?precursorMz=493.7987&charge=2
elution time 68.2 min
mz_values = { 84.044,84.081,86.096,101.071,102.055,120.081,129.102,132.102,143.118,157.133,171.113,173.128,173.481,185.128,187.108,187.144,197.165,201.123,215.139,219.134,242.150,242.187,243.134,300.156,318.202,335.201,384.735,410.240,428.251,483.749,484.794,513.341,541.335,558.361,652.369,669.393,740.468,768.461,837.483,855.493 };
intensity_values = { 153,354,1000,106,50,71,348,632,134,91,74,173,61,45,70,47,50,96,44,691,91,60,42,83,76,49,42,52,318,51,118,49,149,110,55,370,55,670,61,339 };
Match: KLGELQVSL (very strong)
Formula: C44H79N11O14 | Calculated monoisotopic mass: 985.5808 Da | Precursor mass error: +2.1 ppm | Share of listed intensity explained: 85% | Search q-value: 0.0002 | Protein match: C2 domain-containing protein 3 (C2CD3, Q4AC94) | Taxon: Homo sapiens | Measured neutral mass: 985.583 Da | Order not fixed by the main ion series: K1-L2, G3-E4
Fragment matches: imm(E-H2O) at 84.044; imm(K-NH3) at 84.081; imm(L/I) at 86.096; imm(Q) at 101.071; imm(E) at 102.055; y1 at 132.102; int(LG-CO) at 143.118; int(LG) at 171.113; int(VS) at 187.108; y2-H2O at 201.123; int(EL-CO) at 215.139; y2 at 219.134; int(LQ) at 242.150; b2 at 242.187; int(EL) at 243.134; int(LGE) at 300.156; y3 at 318.202; b6++ at 335.201; b7++ at 384.735; b4-H2O at 410.240; b4 at 428.251; precursor-H2O++ at 484.794; a5 at 513.341; b5 at 541.335; b6-NH3 at 652.369; b6 at 669.393; a7 at 740.468; b7 at 768.461; b8-H2O at 837.483; b8 at 855.493

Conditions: The biological material was derived from Homo sapiens. Recorded for this sample: run type: fraction series; strain: SK-N-MC expressing HLA-A*02:01; material: cells; health: Ewing sarcoma; treatment: interferon gamma; dose: 100 IU/mL; time: 24 h; extract: HLA class I peptides (bb7.2 immunoprecipitation); fraction: 3. The experiment did not involve protease digestion of the sample. Instrument: Orbitrap Fusion (fragmentation by HCD).